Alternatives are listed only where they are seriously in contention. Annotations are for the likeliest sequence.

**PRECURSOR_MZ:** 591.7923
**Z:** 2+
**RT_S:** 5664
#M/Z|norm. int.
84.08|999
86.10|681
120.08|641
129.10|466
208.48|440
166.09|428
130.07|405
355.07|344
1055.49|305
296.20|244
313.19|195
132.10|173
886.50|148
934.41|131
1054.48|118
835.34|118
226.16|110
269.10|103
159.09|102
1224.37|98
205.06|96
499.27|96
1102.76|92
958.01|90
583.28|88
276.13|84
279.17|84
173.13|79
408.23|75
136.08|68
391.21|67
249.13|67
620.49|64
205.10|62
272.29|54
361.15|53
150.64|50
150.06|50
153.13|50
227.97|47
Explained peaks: 166.09 (y1 +F) | 269.10 (y2 +C) | 1054.48 (y8) | 226.16 (b2 +KP) | 313.19 (b3 +S) | 583.28 (parent-NH3++) | 499.27 (int(PSKW)) | 84.08 (Imm-K-NH3) | 120.08 (Imm-F) | 159.09 (Imm-W)
Proposed peptide: KPSKWWTCF (98%)
Calculated monoisotopic mass: 1181.5692 Da
Share of listed intensity explained: 38%
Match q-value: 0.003

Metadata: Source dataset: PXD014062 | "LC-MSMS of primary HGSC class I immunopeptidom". Sample from Homo sapiens. Survey of the MHC class I immunopeptidome of primary high-grade serous ovarian cancer tumors to find tumor-specific antigens, including those from non-exonic and aberrantly expressed sequences. Each tumor was analysed separately, with some tumors injected twice; there are no treatment or control groups. Experimental condition: material: ovarian tumor tissue; clinical group: high-grade serous ovarian carcinoma; extract: MHC class I immunoprecipitated peptides (W6/32). No digest: the peptides were measured without adding a protease. These spectra were measured on Q Exactive HF.